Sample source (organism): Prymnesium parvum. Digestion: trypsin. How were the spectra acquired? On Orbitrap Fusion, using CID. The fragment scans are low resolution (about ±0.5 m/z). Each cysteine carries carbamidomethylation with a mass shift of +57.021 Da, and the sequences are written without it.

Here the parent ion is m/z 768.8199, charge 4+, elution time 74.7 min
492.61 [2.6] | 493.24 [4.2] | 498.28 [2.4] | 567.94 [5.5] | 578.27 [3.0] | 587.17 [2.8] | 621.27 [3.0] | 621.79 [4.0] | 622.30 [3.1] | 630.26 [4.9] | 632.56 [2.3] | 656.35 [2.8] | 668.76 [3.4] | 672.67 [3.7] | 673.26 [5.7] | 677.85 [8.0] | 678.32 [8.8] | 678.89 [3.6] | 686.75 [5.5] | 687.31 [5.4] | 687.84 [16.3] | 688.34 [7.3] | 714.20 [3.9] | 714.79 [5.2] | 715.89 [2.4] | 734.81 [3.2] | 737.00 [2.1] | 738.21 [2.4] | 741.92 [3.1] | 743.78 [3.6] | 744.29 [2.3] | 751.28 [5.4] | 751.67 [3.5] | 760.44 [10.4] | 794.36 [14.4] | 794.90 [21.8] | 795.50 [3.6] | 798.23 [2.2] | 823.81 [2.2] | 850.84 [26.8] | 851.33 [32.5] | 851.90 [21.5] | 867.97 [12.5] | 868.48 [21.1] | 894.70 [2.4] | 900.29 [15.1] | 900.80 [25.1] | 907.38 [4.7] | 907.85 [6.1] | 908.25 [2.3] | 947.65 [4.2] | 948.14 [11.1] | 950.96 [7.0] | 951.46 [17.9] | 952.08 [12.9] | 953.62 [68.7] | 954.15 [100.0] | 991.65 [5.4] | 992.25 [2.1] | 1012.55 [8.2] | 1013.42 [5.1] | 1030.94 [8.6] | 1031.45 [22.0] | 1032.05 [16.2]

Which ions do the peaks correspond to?
578.27 = y5; 954.15 = y8; 794.36 = y13^2; 851.33 = y14^2; 1030.94 = y17^2; 687.84 = y17^3; 867.97 = y22^3; 900.29 = y23^3; 953.62 = y24^3; 1012.55 = b9; 678.32 = b6-18; 1013.42 = b9 13C

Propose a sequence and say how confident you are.
TLCPHSCGVCSIICSDRDESCSSWAK
Confidence: 0.99

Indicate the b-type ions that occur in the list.
b9.

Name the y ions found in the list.
y5, y8, y13, y14, y17, y22, y23 and y24.

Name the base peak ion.
Ion: y8. m/z: 954.15. Corresponds to the last 8 residues (ESCSSWAK), charge 1+.

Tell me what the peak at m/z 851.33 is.
The m/z 851.33 peak is y14^2, meaning the last 14 residues (ICSDRDESCSSWAK), charge 2+.